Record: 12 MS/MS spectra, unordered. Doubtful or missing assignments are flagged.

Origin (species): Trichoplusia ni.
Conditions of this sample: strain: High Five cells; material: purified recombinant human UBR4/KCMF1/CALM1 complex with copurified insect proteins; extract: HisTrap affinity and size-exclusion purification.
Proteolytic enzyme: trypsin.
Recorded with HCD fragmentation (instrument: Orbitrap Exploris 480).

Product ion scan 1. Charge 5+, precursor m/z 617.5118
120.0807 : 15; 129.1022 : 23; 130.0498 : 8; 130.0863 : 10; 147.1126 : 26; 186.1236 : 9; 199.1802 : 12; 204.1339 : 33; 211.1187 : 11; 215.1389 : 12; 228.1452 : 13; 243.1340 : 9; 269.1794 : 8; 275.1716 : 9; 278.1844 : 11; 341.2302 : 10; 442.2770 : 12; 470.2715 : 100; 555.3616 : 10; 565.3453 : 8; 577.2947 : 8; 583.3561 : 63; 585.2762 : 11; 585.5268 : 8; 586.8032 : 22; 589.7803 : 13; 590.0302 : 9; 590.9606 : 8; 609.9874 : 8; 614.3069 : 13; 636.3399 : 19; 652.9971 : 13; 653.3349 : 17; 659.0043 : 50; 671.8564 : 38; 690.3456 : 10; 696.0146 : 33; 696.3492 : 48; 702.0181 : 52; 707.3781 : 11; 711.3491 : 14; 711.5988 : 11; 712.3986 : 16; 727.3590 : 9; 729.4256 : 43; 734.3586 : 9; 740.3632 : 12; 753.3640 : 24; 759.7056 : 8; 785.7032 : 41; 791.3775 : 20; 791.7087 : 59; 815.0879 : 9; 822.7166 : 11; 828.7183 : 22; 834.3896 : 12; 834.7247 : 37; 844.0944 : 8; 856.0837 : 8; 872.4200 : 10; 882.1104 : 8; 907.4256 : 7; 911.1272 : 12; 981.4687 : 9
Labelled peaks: no assignments
Candidate sequences: unassigned

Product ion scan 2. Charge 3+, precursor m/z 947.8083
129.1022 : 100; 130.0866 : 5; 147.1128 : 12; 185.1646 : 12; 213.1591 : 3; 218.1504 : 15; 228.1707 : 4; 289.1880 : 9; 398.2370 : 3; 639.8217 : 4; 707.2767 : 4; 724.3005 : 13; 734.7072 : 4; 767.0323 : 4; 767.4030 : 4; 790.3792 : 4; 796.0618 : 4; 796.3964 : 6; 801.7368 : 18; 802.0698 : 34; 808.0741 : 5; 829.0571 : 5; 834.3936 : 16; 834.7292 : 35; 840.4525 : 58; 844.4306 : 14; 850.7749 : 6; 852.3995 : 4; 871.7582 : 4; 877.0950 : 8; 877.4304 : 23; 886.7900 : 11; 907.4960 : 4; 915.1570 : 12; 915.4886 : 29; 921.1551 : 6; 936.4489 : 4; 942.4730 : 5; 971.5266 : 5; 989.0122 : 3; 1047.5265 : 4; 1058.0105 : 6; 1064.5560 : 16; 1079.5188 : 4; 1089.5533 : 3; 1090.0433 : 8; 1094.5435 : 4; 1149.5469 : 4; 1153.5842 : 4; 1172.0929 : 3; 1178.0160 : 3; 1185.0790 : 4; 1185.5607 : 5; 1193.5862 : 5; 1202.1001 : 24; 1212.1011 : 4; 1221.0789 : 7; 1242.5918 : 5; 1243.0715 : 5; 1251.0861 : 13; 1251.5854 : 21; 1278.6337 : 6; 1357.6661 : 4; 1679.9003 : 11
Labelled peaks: 147.1128 y1 +K, 218.1504 y2 +A, 289.1880 y3 +A, 971.5266 y13, 1679.9003 y19, 840.4525 y19^2, 1251.0861 y28^2, 834.3936 y28^3, 877.0950 y29^3 +K, 213.1591 b2 +LV, 1149.5469 b25^2, 1185.0790 b26^2 +A, 129.1022 y1-H2O, 130.0866 y1-NH3, 989.0122 y23-H3PO4^2, 1089.5533 y25-H3PO4^2, 1153.5842 y27-H3PO4^2, 1202.1001 y28-H3PO4^2, 1242.5918 y28-NH3^2, 1064.5560 b12-H3PO4, 915.4886 b19-H3PO4^2, 185.1646 a2, 915.1570 p-H3PO4^3, 834.7292 y28^3 isotope, 877.4304 y29^3 isotope, 1251.5854 y28^2 isotope
Candidate sequences:
- LVKPGASNNGGS[Phospho]PPC[Carbamidomethyl]VVRGGAGGAGAALAAK 85%
- none of these 15%
Theoretical neutral mass: 2840.4117 Da
Precursor mass error: -3.0 ppm

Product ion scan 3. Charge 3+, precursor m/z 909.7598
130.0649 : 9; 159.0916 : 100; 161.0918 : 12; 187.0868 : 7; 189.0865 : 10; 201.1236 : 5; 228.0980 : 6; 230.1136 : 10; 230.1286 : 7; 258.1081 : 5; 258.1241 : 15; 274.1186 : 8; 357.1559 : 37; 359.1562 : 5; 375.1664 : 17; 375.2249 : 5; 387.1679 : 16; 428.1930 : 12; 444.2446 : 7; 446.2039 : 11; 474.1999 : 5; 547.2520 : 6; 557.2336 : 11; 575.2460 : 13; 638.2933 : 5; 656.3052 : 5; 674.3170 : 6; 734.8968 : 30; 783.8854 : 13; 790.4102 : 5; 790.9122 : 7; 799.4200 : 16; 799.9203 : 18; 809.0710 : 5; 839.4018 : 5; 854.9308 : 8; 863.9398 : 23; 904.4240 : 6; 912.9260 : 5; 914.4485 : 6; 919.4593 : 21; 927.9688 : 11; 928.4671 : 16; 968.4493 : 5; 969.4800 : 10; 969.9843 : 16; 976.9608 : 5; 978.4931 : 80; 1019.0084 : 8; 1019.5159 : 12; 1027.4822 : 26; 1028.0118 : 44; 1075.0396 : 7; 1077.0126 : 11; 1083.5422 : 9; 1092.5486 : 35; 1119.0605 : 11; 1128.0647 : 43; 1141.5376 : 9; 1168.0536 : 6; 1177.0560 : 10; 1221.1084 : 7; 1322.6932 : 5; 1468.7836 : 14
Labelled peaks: 375.2249 y3 +VEK, 783.8854 y13^2, 912.9260 y15^2 +EE, 976.9608 y16^2 +Q, 1027.4822 y17^2 +T, 1077.0126 y18^2 +V, 1141.5376 y19^2 +E, 1177.0560 y20^2 +A, 189.0865 b2 +TS, 375.1664 b3 +W, 446.2039 b4 +A, 575.2460 b5 +E, 674.3170 b6 +V, 444.2446 y4-H3PO4, 1468.7836 y13-H3PO4, 734.8968 y13-H3PO4^2, 799.4200 y14-H3PO4^2, 839.4018 y14-H2O^2, 863.9398 y15-H3PO4^2, 904.4240 y15-NH3^2, 927.9688 y16-H3PO4^2, 968.4493 y16-NH3^2, 978.4931 y17-H3PO4^2, 1092.5486 y19-H3PO4^2, 1128.0647 y20-H3PO4^2, 1168.0536 y20-H2O^2, 1221.1084 y21-H3PO4^2, 357.1559 b3-H2O, 428.1930 b4-H2O, 557.2336 b5-H2O, 656.3052 b6-H2O, 161.0918 a2, 547.2520 a5, 201.1236 internal-VT, 230.1136 internal-TQ, 230.1286 internal-WA-CO, 258.1081 internal-QE, 258.1241 internal-WA, 274.1186 internal-SW, 359.1562 internal-TQE, 387.1679 internal-WAE, 474.1999 internal-SWAE, 159.0916 imm. W, 799.9203 y14-H3PO4^2 isotope, 928.4671 y16-H3PO4^2 isotope
Candidate sequences:
- TSWAEVTQEEPNSSNQRKLS[Phospho]VEK 80%
- TSWAEVTQEEPNSS[Phospho]NQRKLSVEK 10%
- TSWAEVTQEEPNS[Phospho]SNQRKLSVEK 5%
Positional isomers that this scan does not fully resolve.

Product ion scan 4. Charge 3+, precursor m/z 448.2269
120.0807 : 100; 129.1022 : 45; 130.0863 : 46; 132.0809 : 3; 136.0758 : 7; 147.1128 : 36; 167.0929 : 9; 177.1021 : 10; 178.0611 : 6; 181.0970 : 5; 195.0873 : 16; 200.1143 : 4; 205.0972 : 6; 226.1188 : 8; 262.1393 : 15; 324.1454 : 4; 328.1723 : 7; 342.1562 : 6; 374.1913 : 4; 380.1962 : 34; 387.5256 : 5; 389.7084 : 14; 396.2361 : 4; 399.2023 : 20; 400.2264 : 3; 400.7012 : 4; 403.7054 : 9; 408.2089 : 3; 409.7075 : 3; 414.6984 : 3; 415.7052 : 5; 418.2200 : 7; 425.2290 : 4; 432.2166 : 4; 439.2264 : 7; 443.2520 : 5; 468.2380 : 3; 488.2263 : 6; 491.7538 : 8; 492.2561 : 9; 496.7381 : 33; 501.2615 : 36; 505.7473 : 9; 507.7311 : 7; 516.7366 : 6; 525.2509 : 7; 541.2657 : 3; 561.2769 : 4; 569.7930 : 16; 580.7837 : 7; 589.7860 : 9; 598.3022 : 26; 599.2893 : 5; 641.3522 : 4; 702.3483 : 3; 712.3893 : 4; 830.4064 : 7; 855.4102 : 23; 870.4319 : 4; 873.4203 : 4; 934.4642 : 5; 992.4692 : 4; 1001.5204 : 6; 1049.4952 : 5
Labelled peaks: 147.1128 y1 +K, 262.1393 y2 +D, 167.0929 y3^2 +A, 1001.5204 y9, 501.2615 y9^2, 569.7930 y10^2 +H, 380.1962 y10^3, 598.3022 y11^2 +G, 399.2023 y11^3, 205.0972 b2 +FG, 342.1562 b3 +H, 702.3483 b6 +GRF, 830.4064 b7 +Q, 415.7052 b7^2, 505.7473 b9^2 +T[Dehydrated]P, 541.2657 b10^2 +A, 129.1022 y1-H2O, 130.0863 y1-NH3, 492.2561 y9-H2O^2, 561.2769 y10-NH3^2, 324.1454 b3-H2O, 177.1021 a2, 181.0970 internal-T[Dehydrated]P, 195.0873 internal-GH, 408.2089 internal-GHGR, 120.0807 imm. F
Candidate sequences:
- FGHGRFQT[Dehydrated]PADK 85%
- none of these 15%
Theoretical neutral mass: 1341.6578 Da
Precursor mass error: +0.8 ppm

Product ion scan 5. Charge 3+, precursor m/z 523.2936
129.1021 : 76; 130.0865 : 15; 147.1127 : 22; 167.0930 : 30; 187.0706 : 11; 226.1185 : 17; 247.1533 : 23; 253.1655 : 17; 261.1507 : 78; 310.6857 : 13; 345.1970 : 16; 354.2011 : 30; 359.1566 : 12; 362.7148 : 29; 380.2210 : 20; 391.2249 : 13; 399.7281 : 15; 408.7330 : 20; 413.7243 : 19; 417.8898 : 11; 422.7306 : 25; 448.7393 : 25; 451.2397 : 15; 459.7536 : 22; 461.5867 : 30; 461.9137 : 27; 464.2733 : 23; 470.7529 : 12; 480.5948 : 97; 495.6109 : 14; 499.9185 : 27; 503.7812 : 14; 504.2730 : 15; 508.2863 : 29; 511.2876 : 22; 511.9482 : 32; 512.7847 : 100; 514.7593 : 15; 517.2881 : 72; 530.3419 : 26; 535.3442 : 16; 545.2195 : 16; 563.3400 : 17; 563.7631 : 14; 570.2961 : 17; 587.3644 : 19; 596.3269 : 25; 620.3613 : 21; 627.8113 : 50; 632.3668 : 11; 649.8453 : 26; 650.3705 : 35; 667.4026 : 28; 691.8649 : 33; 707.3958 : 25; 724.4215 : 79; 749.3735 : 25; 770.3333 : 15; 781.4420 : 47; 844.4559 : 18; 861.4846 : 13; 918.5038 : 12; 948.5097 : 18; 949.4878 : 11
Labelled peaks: no assignments
Candidate sequences: no peptide assigned

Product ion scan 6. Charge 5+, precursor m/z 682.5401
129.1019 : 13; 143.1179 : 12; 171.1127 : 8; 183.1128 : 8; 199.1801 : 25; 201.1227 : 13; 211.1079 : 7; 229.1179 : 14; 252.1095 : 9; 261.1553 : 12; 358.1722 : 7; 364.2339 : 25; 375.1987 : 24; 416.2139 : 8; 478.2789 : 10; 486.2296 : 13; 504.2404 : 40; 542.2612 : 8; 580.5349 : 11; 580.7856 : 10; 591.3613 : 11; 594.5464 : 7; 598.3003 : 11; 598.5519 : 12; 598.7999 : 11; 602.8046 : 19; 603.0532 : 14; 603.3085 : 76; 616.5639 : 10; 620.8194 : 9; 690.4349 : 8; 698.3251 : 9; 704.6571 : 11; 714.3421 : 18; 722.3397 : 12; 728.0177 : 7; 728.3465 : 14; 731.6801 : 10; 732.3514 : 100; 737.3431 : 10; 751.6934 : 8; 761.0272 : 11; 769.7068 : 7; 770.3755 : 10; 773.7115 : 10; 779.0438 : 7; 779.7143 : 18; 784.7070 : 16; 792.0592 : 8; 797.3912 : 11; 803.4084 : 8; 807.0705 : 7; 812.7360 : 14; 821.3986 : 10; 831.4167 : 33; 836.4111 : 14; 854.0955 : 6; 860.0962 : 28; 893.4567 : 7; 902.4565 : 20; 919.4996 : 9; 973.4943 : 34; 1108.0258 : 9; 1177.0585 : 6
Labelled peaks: 261.1553 y2 +NK, 375.1987 y3 +N, 504.2404 y4 +E, 603.3085 y5 +V, 732.3514 y6 +E, 831.4167 y7 +V, 416.2139 y7^2, 902.4565 y8 +A, 973.4943 y9 +A, 364.2339 b3 +LIH, 478.2789 b4 +N, 591.3613 b5 +L, 690.4349 b6 +V, 919.4996 b8 +ND, 779.7143 b20^3, 812.7360 b21^3 +V, 836.4111 b22^3 +A, 860.0962 b23^3 +A, 129.1019 y1-H2O, 358.1722 y3-NH3, 486.2296 y4-H2O, 714.3421 y6-H2O, 199.1801 a2, 143.1179 internal-VA-CO, 171.1127 internal-VA, 183.1128 internal-TV-H2O, 201.1227 internal-TV, 211.1079 internal-VE-H2O, 229.1179 internal-VE, 252.1095 internal-HN
Candidate sequences:
- LIHNLVNDQH[Carbamidomethyl]TNSDHKPTNTVAAVEVENNK 15%
- LIHNLVNDQHTNSDH[Carbamidomethyl]KPTNTVAAVEVENNK 15%
- none of these 70%
Positional isomers that this scan does not fully resolve.

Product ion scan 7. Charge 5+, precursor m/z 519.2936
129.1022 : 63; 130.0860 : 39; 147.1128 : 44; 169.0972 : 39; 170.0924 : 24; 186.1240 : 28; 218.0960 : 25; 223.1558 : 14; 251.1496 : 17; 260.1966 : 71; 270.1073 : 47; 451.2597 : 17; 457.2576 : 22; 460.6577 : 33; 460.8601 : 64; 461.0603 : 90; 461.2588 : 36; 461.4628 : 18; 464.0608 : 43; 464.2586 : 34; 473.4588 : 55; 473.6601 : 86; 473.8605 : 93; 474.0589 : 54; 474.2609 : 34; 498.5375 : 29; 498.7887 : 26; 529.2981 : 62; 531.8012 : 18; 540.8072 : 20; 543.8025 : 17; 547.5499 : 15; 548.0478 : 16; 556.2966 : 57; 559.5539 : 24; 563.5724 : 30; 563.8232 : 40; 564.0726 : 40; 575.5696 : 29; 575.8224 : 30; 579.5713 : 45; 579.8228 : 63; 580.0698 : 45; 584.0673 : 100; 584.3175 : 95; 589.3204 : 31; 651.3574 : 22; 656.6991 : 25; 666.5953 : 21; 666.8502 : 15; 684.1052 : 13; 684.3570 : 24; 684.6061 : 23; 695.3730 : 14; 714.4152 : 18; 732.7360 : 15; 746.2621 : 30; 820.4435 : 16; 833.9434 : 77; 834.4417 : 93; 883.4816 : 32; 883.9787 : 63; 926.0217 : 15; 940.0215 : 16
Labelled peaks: 147.1128 y1 +K, 260.1966 y2 +L, 529.2981 y5 +PGD, 714.4152 y6 +K[Carbamidomethyl], 251.1496 b2 +HL, 833.9434 b15^2, 556.2966 b15^3, 883.4816 b16^2 +V, 589.3204 b16^3, 940.0215 b17^2 +I, 129.1022 y1-H2O, 130.0860 y1-NH3, 579.8228 b10-NH3^2, 223.1558 a2, 270.1073 internal-PGD, 834.4417 b15^2 isotope, 883.9787 b16^2 isotope
Candidate sequences:
- HLDGRDLLVRHAPGEVIK[Carbamidomethyl]PGDLK 40%
- none of these 60%

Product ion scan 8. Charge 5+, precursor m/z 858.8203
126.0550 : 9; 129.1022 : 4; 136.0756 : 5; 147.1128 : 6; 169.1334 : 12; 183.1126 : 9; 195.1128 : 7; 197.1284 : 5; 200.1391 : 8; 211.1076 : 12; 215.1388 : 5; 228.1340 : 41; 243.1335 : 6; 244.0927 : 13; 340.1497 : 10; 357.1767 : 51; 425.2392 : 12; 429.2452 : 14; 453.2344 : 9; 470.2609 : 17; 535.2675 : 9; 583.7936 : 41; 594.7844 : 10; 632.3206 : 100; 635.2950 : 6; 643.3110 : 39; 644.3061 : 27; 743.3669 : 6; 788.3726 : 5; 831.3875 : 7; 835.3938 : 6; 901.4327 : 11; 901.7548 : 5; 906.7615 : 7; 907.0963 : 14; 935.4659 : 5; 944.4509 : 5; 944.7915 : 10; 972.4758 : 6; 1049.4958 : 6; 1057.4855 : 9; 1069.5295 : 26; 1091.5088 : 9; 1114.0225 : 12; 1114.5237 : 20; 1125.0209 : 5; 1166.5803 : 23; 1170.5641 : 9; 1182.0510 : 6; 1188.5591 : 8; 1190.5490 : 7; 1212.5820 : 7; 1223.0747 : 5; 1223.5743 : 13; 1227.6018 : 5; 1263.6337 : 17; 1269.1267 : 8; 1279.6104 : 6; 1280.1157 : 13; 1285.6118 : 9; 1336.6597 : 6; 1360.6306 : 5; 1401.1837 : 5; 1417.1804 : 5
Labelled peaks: 147.1128 y1 +K, 429.2452 y4 +PNA, 743.3669 y7 +ANE, 901.4327 y9 +SA, 972.4758 y10 +A, 1069.5295 y11 +P, 535.2675 y11^2, 1166.5803 y12 +P, 583.7936 y12^2, 1263.6337 y13 +P, 632.3206 y13^2, 228.1340 b2 +LN, 357.1767 b3 +E, 470.2609 b4 +L, 1188.5591 b20^2, 906.7615 b23^3 +DLN, 944.4509 b24^3 +I, 129.1022 y1-H2O, 211.1076 b2-NH3, 340.1497 b3-NH3, 453.2344 b4-NH3, 200.1391 a2, 169.1334 internal-PV-CO, 195.1128 internal-PP, 197.1284 internal-PV, 215.1388 internal-EL-CO, 243.1335 internal-EL, 244.0927 internal-NE, 907.0963 b23^3 isotope, 944.7915 b24^3 isotope
Candidate sequences:
- LNELLETSNFQNRDLSDVHQDLNIPVPPPASAANEPNAK, carrying a sodium ion in place of a proton (+21.982 Da) at an undetermined site 40%
- none of these 60%

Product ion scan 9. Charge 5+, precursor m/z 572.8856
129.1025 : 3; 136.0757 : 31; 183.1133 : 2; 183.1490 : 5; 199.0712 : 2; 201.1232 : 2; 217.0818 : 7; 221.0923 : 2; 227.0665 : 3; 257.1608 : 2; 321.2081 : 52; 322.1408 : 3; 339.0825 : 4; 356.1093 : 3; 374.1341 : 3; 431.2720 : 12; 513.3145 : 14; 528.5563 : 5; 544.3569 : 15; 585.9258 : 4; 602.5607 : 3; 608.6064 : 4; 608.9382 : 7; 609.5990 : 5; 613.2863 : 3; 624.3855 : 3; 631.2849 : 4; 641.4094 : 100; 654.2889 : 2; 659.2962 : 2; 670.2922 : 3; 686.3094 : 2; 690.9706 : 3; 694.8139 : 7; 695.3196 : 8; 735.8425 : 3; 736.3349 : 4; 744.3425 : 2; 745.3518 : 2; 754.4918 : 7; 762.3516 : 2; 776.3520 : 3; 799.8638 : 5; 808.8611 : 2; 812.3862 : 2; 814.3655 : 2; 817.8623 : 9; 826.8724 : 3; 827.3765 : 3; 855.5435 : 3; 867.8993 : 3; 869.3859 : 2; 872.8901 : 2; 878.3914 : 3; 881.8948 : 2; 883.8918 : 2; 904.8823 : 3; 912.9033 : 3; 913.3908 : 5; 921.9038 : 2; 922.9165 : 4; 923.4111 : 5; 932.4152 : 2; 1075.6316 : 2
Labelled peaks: 431.2720 y3 +QRK, 544.3569 y4 +L, 641.4094 y5 +P, 321.2081 y5^2, 754.4918 y6 +L, 855.5435 y7 +T, 1075.6316 y9 +GY, 227.0665 b2 +N[Ammonia-loss]E, 356.1093 b3 +E, 921.9038 b17^2, 129.1025 y1-H2O, 624.3855 y5-NH3, 339.0825 b3-NH3, 912.9033 b17-H2O^2, 913.3908 b17-NH3^2, 199.0712 a2, 183.1133 internal-SL-H2O, 201.1232 internal-SL, 221.0923 internal-YG, 322.1408 internal-GYT, 136.0757 imm. Y
Candidate sequences:
- N[Ammonia-loss]EEVYGVHSTYDHSLAGYTLPLQRK 40%
- none of these 60%

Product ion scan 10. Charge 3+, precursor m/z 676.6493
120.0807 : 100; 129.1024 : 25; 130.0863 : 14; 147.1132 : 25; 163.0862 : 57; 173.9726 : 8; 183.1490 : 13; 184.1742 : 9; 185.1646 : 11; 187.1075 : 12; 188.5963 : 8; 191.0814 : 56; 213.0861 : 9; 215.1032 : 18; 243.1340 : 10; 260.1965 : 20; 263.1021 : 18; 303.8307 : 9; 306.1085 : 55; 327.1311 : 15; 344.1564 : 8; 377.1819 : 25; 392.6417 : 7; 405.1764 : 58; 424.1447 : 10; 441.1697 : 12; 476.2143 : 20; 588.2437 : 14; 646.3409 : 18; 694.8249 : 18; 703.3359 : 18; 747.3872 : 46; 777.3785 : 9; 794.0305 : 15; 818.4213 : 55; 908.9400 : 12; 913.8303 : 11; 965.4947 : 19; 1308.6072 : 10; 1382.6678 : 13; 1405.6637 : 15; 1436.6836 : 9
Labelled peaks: 147.1132 y1 +K, 260.1965 y2 +L, 646.3409 y5 +EEQ, 747.3872 y6 +T, 818.4213 y7 +A, 965.4947 y8 +F, 1308.6072 y11 +DNN, 1405.6637 y12 +P, 703.3359 y12^2, 191.0814 b1 +[Carbamyl]-F, 306.1085 b2 +D, 405.1764 b3 +V, 476.2143 b4 +A, 129.1024 y1-H2O, 130.0863 y1-NH3, 694.8249 y12-NH3^2, 163.0862 a1, 377.1819 a3, 187.1075 internal-DV-CO, 213.0861 internal-PD, 215.1032 internal-DV, 327.1311 internal-PDN, 441.1697 internal-PDNN, 588.2437 internal-PDNNF, 120.0807 imm. F
Candidate sequences:
- [Carbamyl]-FDVAFPDNNFATEEQLK 90%
Theoretical neutral mass: 2026.9272 Da
Precursor mass error: -0.6 ppm

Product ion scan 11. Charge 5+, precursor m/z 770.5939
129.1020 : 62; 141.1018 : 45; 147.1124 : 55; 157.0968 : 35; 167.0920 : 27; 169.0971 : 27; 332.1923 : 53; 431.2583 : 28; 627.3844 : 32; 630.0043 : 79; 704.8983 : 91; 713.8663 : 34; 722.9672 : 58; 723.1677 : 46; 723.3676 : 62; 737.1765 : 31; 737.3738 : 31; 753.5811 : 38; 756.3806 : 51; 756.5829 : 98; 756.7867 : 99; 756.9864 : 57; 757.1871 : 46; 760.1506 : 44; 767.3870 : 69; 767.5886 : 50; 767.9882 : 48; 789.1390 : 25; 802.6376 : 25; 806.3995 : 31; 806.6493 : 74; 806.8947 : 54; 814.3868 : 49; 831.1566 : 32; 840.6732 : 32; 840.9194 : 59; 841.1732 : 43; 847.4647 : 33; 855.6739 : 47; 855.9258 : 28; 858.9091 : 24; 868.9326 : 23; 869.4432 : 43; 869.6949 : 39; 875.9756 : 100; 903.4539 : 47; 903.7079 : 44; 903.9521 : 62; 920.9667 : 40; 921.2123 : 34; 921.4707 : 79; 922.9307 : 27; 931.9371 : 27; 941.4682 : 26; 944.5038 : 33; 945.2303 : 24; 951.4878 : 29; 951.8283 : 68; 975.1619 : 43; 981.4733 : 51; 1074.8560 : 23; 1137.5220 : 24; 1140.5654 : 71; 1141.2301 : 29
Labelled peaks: 147.1124 y1 +K, 332.1923 y3 +GQ, 431.2583 y4 +V, 627.3844 y6 +PV, 704.8983 y13^2, 847.4647 y16^2 +GLD, 875.9756 y17^2 +G, 944.5038 y18^2 +H, 630.0043 y18^3, 756.3806 y33^5, 169.0971 b2 +AP, 931.9371 b15^2, 981.4733 b16^2 +V, 814.3868 b21^3, 1074.8560 b28^3, 129.1020 y1-H2O, 922.9307 b15-H2O^2, 141.1018 a2, 756.5829 y33^5 isotope, 756.7867 y33^5 2nd isotope, 756.9864 y33^5 3rd isotope
Candidate sequences:
- APAH[Carbamidomethyl]LHRFYNNYSSFVHGGLDAPNRETLPVVGQK 15%
- APAHLH[Carbamidomethyl]RFYNNYSSFVHGGLDAPNRETLPVVGQK 15%
- none of these 70%
Positional isomers that this scan does not fully resolve.

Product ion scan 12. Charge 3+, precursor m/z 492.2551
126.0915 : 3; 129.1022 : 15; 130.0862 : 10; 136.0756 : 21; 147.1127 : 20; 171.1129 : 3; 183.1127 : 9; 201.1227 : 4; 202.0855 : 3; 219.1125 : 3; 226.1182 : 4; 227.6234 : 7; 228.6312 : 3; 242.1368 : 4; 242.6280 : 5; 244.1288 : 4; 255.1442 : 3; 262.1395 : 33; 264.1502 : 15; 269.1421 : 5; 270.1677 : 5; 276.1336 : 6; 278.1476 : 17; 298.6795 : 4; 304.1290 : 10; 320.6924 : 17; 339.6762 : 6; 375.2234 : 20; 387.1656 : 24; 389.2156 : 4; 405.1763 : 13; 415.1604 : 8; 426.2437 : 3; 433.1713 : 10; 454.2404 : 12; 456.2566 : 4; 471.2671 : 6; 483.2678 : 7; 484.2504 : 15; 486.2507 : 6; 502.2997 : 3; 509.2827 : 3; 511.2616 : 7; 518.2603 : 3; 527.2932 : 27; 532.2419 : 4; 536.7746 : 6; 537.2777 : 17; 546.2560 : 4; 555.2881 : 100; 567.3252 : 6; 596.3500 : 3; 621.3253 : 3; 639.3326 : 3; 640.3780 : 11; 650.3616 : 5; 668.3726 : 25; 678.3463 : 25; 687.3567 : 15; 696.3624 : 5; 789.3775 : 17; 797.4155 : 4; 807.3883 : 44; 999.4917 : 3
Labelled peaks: 147.1127 y1 +K, 262.1395 y2 +D, 375.2234 y3 +I, 621.3253 y5 +T[Dehydrated]Y, 678.3463 y6 +G, 339.6762 y6^2, 807.3883 y7 +E, 687.3567 y12^2, 484.2504 b4, 242.6280 b4^2, 555.2881 b5 +A, 278.1476 b5^2, 668.3726 b6 +I, 797.4155 b7 +E, 129.1022 y1-H2O, 130.0862 y1-NH3, 244.1288 y2-H2O, 789.3775 y7-H2O, 537.2777 b5-H2O, 269.1421 b5-H2O^2, 650.3616 b6-H2O, 171.1129 a2, 456.2566 a4, 527.2932 a5, 640.3780 a6, 486.2507 p-H2O^3, 304.1290 internal-GT[Dehydrated]Y, 433.1713 internal-EGT[Dehydrated]Y, 454.2404 internal-PREA, 567.3252 internal-PREAI, 696.3624 internal-PREAIE, 136.0756 imm. Y
Candidate sequences:
- TPREAIEGT[Dehydrated]YIDK 80%
- none of these 20%